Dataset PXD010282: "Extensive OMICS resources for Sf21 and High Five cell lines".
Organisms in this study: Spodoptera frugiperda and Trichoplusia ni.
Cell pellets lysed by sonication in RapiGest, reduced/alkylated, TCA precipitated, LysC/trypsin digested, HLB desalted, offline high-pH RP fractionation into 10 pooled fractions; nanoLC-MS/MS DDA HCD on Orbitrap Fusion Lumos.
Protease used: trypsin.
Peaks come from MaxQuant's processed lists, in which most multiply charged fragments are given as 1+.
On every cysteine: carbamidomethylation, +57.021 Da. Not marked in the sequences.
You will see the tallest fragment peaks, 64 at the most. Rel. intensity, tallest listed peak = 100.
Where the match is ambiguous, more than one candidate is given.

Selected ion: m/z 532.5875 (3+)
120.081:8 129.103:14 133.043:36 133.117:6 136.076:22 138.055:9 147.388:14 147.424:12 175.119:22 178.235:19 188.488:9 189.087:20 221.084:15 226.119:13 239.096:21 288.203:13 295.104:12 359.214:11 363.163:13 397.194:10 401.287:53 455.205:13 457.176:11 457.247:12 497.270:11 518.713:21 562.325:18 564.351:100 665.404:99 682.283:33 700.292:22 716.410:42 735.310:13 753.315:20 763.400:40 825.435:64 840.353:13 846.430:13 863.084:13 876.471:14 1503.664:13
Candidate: SEHTSGTACTYLLR [high]
PTMs: only the fixed ones | Calculated monoisotopic mass: 1594.7410 Da | Source protein: E3 ubiquitin-protein ligase (LOC113507692, A0A7E5WZW1) | Residues: 293-306
Fragment matches: 133.043 C(cam) immonium, 136.076 Y immonium, 175.119 y1, 189.087 a2, 288.203 y2, 401.287 y3, 457.176 b9-H2O++, 564.351 y4, 665.404 y5, 682.283 b7-H2O, 700.292 b7, 753.315 b8-H2O, 825.435 y6